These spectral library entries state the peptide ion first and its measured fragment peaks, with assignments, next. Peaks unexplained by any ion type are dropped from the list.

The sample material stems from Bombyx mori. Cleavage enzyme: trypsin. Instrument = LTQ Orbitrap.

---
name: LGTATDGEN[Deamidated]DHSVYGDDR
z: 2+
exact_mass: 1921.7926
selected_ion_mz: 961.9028
mz: [290.145,462.194,541.261,559.270,625.256,724.325,727.321,790.808,811.357,826.324,842.348,860.361,876.852,948.415,1063.444,1112.449,1178.473,1199.479,1280.541,1298.547,1346.526,1364.533,1461.610,1479.557,1580.615,1615.649,1633.657,1748.686]
intensity: [28,23,20,20,74,24,14,18,54,14,15,15,22,67,45,32,33,15,29,34,13,100,16,16,9,18,45,16]
assignment: ["y(2)","y(4)","b(6)-H2O","b(6)","y(5)","y(6)","b(8)-H2O","y(14)^2","y(7)","y(15)^2","b(9)-H2O","b(9)","y(16)^2","y(8)","y(9)","b(11)","y(10)","b(12)","b(13)-H2O","b(13)","y(12)-H2O","y(12)","b(14)","y(13)","y(14)","b(16)-H2O","b(16)","b(17)"]
Match probability: 0.99